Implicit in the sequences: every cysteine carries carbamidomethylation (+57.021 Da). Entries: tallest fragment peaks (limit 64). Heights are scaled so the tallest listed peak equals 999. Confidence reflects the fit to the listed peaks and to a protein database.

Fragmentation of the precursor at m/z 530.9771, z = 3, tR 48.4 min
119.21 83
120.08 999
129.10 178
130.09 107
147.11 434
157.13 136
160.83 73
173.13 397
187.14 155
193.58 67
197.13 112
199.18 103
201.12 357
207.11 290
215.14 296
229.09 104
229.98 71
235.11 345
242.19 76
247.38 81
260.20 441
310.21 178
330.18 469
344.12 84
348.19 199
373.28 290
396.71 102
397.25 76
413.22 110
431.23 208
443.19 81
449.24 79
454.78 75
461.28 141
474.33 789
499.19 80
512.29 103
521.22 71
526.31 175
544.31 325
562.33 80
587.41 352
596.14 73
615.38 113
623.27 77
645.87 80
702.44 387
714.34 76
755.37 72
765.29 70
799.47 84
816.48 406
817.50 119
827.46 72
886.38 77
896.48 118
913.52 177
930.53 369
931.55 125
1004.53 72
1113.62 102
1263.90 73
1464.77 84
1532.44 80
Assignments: {"120.08": "immonium F", "129.10": "y1-H2O", "130.09": "y1-NH3", "147.11": "y1", "173.13": "int SI-CO", "187.14": "y3^2+", "197.13": "int LT-H2O", "201.12": "int SI", "207.11": "a2", "215.14": "int LT", "229.09": "int NN", "235.11": "b2", "242.19": "y2-H2O", "260.20": "y2", "330.18": "b3-H2O", "344.12": "int NND", "348.19": "b3", "373.28": "y3", "443.19": "int VNND", "461.28": "b4", "474.33": "y4", "544.31": "b5-H2O", "562.33": "b5", "587.41": "y5", "702.44": "y6", "799.47": "y7-NH3", "816.48": "y7", "913.52": "y8-NH3", "930.53": "y8", "1004.53": "b9", "1113.62": "y10-NH3"}
Best match: FSILTVNNDITLLK - 0.99
Mods: none
Chemical formula: C73H123N17O22
Explained intensity: 73%
Bonds covered: 12 of 13
Measured neutral mass: 1589.909 Da
Order taken from the database: F1-S2

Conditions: Sample source (organism): Homo sapiens. Proteolysis was carried out with trypsin. MS2 fragmentation method: HCD.